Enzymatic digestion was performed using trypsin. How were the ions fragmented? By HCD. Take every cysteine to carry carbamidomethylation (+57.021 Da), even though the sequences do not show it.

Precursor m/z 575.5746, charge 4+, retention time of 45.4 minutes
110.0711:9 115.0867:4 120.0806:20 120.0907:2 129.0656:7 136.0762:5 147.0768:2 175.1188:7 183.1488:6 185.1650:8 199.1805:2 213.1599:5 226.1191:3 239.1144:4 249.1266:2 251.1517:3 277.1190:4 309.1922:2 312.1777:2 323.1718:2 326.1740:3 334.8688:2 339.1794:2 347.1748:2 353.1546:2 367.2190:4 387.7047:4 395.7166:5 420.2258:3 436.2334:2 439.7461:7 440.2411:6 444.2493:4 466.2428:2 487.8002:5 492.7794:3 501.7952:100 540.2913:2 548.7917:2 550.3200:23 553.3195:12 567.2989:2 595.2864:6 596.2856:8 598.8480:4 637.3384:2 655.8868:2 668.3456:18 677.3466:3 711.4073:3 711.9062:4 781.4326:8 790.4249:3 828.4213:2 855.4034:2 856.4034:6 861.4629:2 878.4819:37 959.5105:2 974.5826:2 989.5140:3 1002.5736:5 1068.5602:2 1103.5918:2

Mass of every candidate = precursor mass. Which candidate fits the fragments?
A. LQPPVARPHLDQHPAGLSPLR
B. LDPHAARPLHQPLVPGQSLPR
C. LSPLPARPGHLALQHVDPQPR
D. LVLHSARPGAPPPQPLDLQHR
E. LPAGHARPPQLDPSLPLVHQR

Candidate D, LVLHSARPGAPPPQPLDLQHR. For the b and y ions, the match counts are 1 for A, 2 for B, 2 for C, 17 for D and 2 for E.

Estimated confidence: firm, 99%
Fragment matches:
b10^2	501.7952
y7	878.4819
b11^2	550.3200
y5	668.3456
y4	553.3195
imm. H	110.0711
y6	781.4326
a2	185.1650
internal GA	129.0656
y7^2	439.7461
y1	175.1188
y3	440.2411
b10	1002.5736
b2	213.1599
b12^2	598.8480
b14^2+i	711.9062
b11^3	367.2190
internal LH	251.1517
internal PPPQ	420.2258
b14^2	711.4073
internal PQ	226.1191
y8-17	989.5140
y9	1103.5918
internal PPQ	323.1718
y7-17	861.4629
b10^3	334.8688
a10	974.5826
y2	312.1777